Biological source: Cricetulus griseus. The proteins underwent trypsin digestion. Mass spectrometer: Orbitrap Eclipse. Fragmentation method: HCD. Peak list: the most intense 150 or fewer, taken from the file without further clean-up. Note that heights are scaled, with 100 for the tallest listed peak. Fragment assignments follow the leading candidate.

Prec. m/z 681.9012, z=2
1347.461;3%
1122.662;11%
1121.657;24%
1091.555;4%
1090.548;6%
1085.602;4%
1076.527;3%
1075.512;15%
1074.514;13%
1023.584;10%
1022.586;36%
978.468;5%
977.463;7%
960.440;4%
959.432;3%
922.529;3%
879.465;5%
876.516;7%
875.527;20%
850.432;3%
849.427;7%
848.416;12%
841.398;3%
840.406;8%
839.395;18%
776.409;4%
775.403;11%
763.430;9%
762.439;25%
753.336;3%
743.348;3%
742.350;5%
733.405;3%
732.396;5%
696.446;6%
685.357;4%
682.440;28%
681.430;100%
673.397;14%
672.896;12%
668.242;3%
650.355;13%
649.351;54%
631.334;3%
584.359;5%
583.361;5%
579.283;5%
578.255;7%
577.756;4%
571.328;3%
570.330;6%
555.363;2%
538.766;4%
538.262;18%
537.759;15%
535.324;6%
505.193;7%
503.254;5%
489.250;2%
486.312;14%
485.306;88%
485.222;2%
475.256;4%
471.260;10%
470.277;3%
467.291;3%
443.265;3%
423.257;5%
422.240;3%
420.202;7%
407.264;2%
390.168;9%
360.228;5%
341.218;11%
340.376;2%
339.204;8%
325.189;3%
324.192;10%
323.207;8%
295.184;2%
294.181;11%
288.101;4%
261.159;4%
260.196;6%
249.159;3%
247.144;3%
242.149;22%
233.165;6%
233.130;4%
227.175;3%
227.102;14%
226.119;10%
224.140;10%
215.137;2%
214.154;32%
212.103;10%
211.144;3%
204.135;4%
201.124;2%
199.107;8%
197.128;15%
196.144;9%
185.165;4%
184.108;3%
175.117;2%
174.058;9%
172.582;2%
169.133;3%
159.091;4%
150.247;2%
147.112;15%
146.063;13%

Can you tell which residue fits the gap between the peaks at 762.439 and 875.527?
The residue mass of leucine or isoleucine (L/I) is 113.084, which matches the gap of 113.088.

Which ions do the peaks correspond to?
- y(1) +K, 147.112
- y(2) +L, 260.196
- y(3) +Y, 423.257
- y(5) +PE, 649.351
- y(6) +L, 762.439
- y(7) +L, 875.527
- y(8) +F, 1022.586
- y(9) +V, 1121.657
- b(2) +QL, 242.149
- b(3) +V, 341.218
- b(2)-H2O, 224.140
- b(3)-H2O, 323.207
- b(3)-NH3, 324.192
- b(4)-H2O, 470.277
- b(4)-NH3, 471.260
- b(5)-H2O, 583.361
- b(6)-H2O, 696.446
- b(8)-H2O, 922.529
- b(9)-H2O, 1085.602
- a(2), 214.154
- precursor-H2O 2+, 672.896
- precursor-NH3 2+, 673.397
- int LVF, 360.228
- int PEY, 390.168
- y(5) 13C, 650.355
- y(8) 13C, 1023.584
- y(9) 13C, 1122.662

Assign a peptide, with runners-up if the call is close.
QLVFLLPEYLK
ID confidence: confident, 99%